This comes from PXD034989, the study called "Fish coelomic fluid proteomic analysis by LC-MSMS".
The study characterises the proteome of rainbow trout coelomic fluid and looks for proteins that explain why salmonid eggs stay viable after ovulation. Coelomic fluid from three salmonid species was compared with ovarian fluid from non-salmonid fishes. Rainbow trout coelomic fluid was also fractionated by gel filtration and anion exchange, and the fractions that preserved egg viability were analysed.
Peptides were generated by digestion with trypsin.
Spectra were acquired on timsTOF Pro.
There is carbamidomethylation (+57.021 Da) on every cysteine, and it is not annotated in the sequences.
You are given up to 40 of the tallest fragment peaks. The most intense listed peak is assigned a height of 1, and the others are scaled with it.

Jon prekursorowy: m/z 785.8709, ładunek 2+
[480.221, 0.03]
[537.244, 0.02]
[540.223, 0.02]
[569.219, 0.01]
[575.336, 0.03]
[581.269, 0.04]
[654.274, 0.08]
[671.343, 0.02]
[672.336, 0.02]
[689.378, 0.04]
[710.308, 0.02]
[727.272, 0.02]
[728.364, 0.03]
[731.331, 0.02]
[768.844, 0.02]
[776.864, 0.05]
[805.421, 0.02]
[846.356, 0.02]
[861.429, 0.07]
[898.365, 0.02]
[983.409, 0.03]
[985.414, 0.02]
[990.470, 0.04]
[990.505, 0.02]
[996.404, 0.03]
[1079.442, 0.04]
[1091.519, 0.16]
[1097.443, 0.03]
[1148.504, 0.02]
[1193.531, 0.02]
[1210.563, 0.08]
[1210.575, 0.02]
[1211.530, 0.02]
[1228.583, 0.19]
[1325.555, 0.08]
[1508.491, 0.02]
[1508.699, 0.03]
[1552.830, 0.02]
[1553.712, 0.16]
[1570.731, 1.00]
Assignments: 575.336 -> y5; 689.378 -> y6; 861.429 -> y8; 990.470 -> y9; 1091.519 -> y10; 1228.583 -> y11; 671.343 -> y12++; 728.364 -> y13++; 480.221 -> b4; 581.269 -> b5; 710.308 -> b6; 996.404 -> b9; 1097.443 -> b10; 1325.555 -> b12; 1210.575 -> y11-H2O; 1211.530 -> y11-NH3; 1079.442 -> b10-H2O; 540.223 -> b10-H2O++; 654.274 -> b12-H2O++; 776.864 -> prec-H2O++; 1570.731 -> prec
Best match: DNLHTEGDNTLDVK
Estimated confidence: firm
Modifications: none; Formula: C64H103N19O27; Monoisotopic mass: 1569.7271 Da; Precursor error: +0.1 ppm; Explained intensity: 78%; Bonds covered: 10 of 13; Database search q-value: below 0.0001; Observed mass: 1569.727 Da